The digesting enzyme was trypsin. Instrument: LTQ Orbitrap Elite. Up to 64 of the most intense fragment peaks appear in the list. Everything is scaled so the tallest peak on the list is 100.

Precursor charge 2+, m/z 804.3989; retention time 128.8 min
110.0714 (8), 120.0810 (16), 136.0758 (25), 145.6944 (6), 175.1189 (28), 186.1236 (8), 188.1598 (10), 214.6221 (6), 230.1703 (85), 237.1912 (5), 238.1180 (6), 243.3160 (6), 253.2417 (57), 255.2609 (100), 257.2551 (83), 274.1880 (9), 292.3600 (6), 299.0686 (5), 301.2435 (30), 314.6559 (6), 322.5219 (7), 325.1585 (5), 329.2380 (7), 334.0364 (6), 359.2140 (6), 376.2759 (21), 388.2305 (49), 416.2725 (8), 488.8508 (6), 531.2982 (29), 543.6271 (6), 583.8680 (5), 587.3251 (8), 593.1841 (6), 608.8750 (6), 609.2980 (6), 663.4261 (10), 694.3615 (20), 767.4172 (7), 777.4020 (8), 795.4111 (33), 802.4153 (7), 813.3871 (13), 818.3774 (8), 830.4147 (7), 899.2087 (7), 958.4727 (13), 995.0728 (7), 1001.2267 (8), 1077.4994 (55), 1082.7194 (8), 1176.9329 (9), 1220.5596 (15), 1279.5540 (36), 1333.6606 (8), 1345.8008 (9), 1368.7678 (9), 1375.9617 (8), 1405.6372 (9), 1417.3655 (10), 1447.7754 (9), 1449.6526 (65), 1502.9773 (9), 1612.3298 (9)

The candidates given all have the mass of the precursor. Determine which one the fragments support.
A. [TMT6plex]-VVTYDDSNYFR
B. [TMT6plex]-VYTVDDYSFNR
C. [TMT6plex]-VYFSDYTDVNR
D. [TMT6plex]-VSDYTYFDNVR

Choice D ([TMT6plex]-VSDYTYFDNVR). Totals of matched b and y ions: 3 for A, 3 for B, 5 for C and 13 for D.

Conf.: 0.99
Marked peaks:
mz,ion
120.0810,immonium F
136.0758,immonium Y
175.1189,y1
230.1703,tag ion
274.1880,y2
301.2435,a1
329.2380,b1
388.2305,y3
416.2725,b2
531.2982,b3
694.3615,b4
767.4172,a5
777.4020,b5-H2O
795.4111,b5
813.3871,y6
958.4727,b6
1077.4994,y8
1220.5596,b8
1279.5540,y10